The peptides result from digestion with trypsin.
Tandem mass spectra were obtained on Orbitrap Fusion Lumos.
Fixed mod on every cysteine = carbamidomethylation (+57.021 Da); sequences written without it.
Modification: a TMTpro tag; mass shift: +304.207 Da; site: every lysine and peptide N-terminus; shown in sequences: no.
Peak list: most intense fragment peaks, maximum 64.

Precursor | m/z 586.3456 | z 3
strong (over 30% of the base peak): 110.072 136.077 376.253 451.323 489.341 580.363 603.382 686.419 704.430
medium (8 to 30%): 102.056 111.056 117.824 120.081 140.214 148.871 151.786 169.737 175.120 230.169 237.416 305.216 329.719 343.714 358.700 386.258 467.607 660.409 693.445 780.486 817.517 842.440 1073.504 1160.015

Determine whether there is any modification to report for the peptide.
No, there is none to report.

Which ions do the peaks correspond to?
y1 +K at 451.32 | y2 +E at 580.36 | y3 +L at 693.45 | y4 +S at 780.49 | b1 +A at 376.25 | b2 +I at 489.34 | b3 +N at 603.38 | b4 +T at 704.43 | b5 +I at 817.52 | b4-H2O at 686.42 | Imm-E at 102.06 | intact tag at 305.22

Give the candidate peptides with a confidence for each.
AINTICSLEK, confident